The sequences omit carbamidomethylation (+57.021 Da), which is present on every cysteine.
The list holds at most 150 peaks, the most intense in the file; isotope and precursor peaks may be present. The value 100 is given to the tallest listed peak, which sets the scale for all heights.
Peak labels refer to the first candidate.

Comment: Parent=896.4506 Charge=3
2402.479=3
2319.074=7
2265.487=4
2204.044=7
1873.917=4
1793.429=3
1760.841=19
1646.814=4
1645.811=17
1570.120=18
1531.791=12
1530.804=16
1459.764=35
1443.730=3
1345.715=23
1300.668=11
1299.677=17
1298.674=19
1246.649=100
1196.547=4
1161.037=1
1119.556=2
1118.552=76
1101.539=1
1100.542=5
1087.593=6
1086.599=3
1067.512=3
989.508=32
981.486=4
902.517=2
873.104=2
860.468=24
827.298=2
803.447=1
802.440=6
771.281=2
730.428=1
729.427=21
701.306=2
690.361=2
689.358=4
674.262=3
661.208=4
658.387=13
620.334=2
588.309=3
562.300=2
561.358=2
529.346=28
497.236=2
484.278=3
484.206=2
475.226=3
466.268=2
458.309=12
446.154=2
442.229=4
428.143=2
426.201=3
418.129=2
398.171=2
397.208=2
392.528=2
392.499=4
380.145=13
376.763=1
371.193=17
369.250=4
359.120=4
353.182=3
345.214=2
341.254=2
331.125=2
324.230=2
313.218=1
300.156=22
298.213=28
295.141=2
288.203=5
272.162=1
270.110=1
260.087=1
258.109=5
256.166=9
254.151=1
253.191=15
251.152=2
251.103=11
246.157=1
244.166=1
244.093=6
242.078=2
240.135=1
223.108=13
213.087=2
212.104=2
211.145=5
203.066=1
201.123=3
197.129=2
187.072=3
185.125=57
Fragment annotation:
y_2 288.20
y_4 458.31
y_5 529.35
y_6 658.39
y_7 729.43
y_8 860.47
y_9 989.51
y_10 1118.55
y_11 1246.65
y_12 1345.72
y_13 1459.76
y_14 1530.80
y_15 1645.81
y_16 1760.84
y_17 1873.92
y_21 2204.04
y_22 2319.07
b_2 185.13
b_3 298.21
b_4 369.25
b_5 484.28
y_10-H2O 1100.54
b_5-H2O 466.27
a_4 341.25
internal AD 187.07
internal SL 201.12
internal DS 203.07
internal GDS-H2O 242.08
internal DAG 244.09
internal ALA 256.17
internal ADA 258.11
internal GDS 260.09
internal LAD 300.16
internal AGDS 331.13
internal DAGD 359.12
internal ALAD 371.19
y_7 isotope 730.43
y_10-H2O isotope 1101.54
y_10 isotope 1119.56
y_15 isotope 1646.81
ID: LALADAGDSLDDANVKEEMAEAGLLR (very likely, 90%)
Modified residues: none
Theoretical neutral mass: 2686.3120 Da
Mass error: +6.7 ppm
Share of listed intensity explained: 71%
Order not fixed by the main ion series: L1-A2, A6-S9, G23-L24, L25-R26

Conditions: Organism(s): Schistosoma mansoni. The digesting enzyme was trypsin.